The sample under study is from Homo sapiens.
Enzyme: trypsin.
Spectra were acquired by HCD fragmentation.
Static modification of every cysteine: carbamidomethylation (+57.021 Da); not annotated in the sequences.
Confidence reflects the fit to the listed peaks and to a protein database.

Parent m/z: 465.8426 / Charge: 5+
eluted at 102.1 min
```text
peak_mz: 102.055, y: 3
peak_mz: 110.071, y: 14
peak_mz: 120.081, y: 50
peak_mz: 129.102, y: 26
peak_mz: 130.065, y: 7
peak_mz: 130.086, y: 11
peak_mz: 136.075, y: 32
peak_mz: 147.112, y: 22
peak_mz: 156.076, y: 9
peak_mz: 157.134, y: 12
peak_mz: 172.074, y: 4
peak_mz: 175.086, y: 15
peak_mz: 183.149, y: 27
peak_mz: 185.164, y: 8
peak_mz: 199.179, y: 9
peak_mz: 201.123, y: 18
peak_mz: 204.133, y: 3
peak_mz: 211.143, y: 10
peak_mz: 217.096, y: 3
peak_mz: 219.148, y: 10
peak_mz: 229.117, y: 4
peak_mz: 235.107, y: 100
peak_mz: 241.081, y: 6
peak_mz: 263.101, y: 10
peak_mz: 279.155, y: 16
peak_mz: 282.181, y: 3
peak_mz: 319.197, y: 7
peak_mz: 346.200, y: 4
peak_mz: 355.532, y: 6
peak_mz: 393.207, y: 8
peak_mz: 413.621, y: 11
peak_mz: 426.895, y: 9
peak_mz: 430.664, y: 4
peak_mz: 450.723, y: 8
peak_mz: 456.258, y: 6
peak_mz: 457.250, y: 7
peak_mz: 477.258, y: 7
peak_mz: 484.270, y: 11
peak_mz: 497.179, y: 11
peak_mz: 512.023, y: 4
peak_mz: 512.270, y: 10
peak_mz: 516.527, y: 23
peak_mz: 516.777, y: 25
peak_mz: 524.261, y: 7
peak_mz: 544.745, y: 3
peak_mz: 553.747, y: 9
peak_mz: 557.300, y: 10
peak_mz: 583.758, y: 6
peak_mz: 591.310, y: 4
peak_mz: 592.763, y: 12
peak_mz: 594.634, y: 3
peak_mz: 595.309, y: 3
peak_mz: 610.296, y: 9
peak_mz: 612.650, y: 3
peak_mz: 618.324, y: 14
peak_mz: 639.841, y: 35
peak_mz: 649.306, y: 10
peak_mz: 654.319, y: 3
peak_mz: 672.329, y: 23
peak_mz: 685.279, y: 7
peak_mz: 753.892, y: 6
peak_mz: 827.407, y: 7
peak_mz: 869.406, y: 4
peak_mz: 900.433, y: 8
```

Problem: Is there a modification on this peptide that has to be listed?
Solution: The answer is no.

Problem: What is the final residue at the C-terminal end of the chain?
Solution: Lysine, symbol K.

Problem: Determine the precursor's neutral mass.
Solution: Multiplying (m/z − 1.00728) by 5 gives a neutral mass of 2324.177 Da.

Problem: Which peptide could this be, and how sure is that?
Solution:
1) DFPIAKGERQSPVDIDTHTAK, probability 99%

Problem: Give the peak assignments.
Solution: 147.112 is y1 | 319.197 is y3 | 456.258 is y4 | 557.300 is y5 | 279.155 is y5^2+ | 672.329 is y6 | 393.207 is y7^2+ | 900.433 is y8 | 450.723 is y8^2+ | 827.407 is y15^2+ | 594.634 is y16^3+ | 618.324 is y17^3+ | 263.101 is b2 | 129.102 is y1-18 | 130.086 is y1-17 | 201.123 is y2-17 | 654.319 is y6-18 | 235.107 is a2 | 183.149 is internal PI-28 | 211.143 is internal PI | 229.117 is internal DI | 282.181 is internal PIA | 102.055 is immonium E | 110.071 is immonium H | 120.081 is immonium F

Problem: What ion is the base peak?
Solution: m/z 235.107 is due to a2, that is, the first 2 residues (DF), charge 1+, minus CO.

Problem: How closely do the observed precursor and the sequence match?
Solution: The theoretical value, m/z 465.8425, yields a relative error of +0.2 ppm.